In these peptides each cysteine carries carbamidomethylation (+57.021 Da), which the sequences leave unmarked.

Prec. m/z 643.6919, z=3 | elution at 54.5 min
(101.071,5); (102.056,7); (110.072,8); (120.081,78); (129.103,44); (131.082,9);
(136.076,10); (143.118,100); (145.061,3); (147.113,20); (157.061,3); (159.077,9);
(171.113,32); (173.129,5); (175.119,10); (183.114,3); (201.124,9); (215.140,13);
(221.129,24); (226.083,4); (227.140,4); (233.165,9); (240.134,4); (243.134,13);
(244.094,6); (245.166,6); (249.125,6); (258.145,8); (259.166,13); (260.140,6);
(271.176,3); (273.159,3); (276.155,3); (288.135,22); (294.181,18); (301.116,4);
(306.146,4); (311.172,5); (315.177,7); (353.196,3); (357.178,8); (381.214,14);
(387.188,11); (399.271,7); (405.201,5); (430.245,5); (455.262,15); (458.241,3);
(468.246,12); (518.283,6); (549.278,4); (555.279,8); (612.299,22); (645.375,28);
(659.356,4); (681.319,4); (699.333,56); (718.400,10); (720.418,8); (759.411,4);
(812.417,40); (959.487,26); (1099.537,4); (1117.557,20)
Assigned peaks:
147.113  y(1) +K
276.155  y(2) +E
405.201  y(3) +E
518.283  y(4) +I
718.400  y(6) +SL
243.134  b(2) +IE
357.178  b(3) +N
129.103  y(1)-H2O
258.145  y(2)-H2O
387.188  y(3)-H2O
215.140  a(2)
102.056  imm(E)
Leading candidate: IENLKSGIENLSLIEEK
Estimated confidence: probable, 90%
Modifications: none | Molecular formula: C84H145N21O30 | Theoretical neutral mass: 1928.0466 Da | Intensity explained: 17% | Bond coverage: 7 of 16 | Protein: Cysteine--tRNA ligase (cysS, A0A0B7GS82) | Position in protein: 337-353 | Observed mass: 1928.054 Da
Probably co-isolated: GIGTFLSGSSSFK, charge 2, m/z 644.34; its peaks: b(2) 171.113, y(2) 294.181, y(3) 381.214, y(4) 468.246, y(5) 555.279, y(6) 612.299, y(7) 699.333, y(8) 812.417, y(9) 959.487, y(11) 1117.557

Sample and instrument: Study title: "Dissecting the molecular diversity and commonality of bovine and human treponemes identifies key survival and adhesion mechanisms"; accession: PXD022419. Sample details: material: cell pellet. Peptides were produced with trypsin as the protease. The spectra were recorded on Q Exactive.